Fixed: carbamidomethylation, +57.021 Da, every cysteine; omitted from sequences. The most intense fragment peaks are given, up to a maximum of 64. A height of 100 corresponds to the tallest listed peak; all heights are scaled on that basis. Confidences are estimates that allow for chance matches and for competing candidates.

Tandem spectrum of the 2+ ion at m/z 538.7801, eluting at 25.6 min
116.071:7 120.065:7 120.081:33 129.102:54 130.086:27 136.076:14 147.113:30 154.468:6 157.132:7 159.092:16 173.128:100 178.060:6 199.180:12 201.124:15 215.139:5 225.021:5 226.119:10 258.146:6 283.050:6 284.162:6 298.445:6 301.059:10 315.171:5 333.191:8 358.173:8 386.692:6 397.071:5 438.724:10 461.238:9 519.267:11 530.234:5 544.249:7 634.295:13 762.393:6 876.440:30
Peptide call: SINKDWWK, 0.99
Chemical formula: C51H73N13O13
Calculated mass: 1075.5451 Da
Explained intensity: 67%
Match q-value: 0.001
Precursor neutral mass: 1075.546 Da
Order not shown by the fragments: S1-I2
Ion assignments:
- 129.102: y1-H2O+
- 130.086: y1-NH3+
- 147.113: y1+
- 159.092: imm(W)
- 173.128: a2+
- 201.124: b2+
- 315.171: b3+
- 333.191: y2+
- 358.173: internal NKD
- 438.724: y6++
- 519.267: y3+
- 544.249: internal NKDW
- 634.295: y4+
- 762.393: y5+
- 876.440: y6+

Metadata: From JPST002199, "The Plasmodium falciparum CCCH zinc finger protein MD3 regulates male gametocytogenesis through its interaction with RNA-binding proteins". Recorded for this sample: organism: Plasmodium falciparum. Digested with trypsin. The data were collected using HCD fragmentation.